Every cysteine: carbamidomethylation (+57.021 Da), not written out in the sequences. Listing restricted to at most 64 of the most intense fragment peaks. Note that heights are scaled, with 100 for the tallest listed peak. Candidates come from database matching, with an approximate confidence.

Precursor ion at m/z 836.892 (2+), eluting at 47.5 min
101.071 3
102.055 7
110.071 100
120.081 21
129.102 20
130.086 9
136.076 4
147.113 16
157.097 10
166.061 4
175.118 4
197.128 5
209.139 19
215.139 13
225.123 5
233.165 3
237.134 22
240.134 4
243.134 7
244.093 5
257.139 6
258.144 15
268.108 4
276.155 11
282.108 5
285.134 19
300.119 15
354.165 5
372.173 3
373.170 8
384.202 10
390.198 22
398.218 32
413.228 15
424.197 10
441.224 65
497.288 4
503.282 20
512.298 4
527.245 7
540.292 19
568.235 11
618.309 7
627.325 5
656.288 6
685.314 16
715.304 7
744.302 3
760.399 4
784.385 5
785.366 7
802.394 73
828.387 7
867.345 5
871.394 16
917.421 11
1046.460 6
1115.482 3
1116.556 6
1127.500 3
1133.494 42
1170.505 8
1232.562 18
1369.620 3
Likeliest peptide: (carb)-LFHVSEDPSDLNEK
Reliability: 99%
Runners-up: none
Observed mass: 1671.769 Da
Annotated peaks: 102.055 is imm E | 110.071 is imm H | 120.081 is imm F | 129.102 is a(1) | 130.086 is y(1)-NH3 | 147.113 is y(1) | 157.097 is b(1) | 209.139 is int(HV-CO) | 237.134 is int(HV) | 244.093 is int(NE) | 257.139 is int(FH-CO) | 258.144 is y(2)-H2O | 276.155 is y(2) | 282.108 is int(DPS-H2O) | 285.134 is int(FH) | 300.119 is int(DPS) | 373.170 is y(3)-NH3 | 384.202 is int(FHV) | 390.198 is y(3) | 413.228 is a(3) | 441.224 is b(3) | 503.282 is y(4) | 512.298 is a(4) | 527.245 is int(PSDLN) | 540.292 is b(4) | 618.309 is y(5) | 627.325 is b(5) | 656.288 is int(PSDLNE) | 685.314 is y(12)++ | 784.385 is y(7)-H2O | 785.366 is y(7)-NH3 | 802.394 is y(7) | 828.387 is precursor-NH3++ | 871.394 is b(7) | 917.421 is y(8) | 1046.460 is y(9) | 1115.482 is y(10)-H2O | 1133.494 is y(10) | 1170.505 is b(10) | 1232.562 is y(11) | 1369.620 is y(12)

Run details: Sample organism: Homo sapiens. Sample details: clinical group: histologically normal; time: adult; material: liver; extract: basic reversed-phase peptide fractionation; method: basic reversed-phase fractionation, LTQ Orbitrap Velos; fraction: 15. Proteolysis: trypsin. Precursors were fragmented using HCD.